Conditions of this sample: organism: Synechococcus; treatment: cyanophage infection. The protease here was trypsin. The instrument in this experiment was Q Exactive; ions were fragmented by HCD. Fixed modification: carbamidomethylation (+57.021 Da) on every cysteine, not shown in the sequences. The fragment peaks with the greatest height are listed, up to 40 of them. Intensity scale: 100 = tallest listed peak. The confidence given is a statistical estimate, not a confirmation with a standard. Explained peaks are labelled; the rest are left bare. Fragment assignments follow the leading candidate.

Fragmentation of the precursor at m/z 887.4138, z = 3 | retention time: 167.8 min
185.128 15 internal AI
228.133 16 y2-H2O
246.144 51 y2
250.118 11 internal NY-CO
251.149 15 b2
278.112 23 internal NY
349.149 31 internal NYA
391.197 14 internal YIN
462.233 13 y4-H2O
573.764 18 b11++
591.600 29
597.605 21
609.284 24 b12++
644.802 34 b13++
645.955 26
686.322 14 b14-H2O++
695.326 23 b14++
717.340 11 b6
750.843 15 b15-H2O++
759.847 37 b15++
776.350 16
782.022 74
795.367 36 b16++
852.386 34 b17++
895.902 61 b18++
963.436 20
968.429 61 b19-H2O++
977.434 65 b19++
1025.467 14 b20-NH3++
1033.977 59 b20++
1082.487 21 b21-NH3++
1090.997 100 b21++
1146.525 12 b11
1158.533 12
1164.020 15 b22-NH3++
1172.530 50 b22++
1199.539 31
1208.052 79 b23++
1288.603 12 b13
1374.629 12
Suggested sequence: HIQSNHGLSGDAATEANSYINYAIN
Conf.: 99%
Modifications: none
Monoisotopic mass: 2659.2263 Da
Precursor error: -2.5 ppm
Intensity explained: 80%
Bonds covered: 15 of 24
Observed mass: 2659.220 Da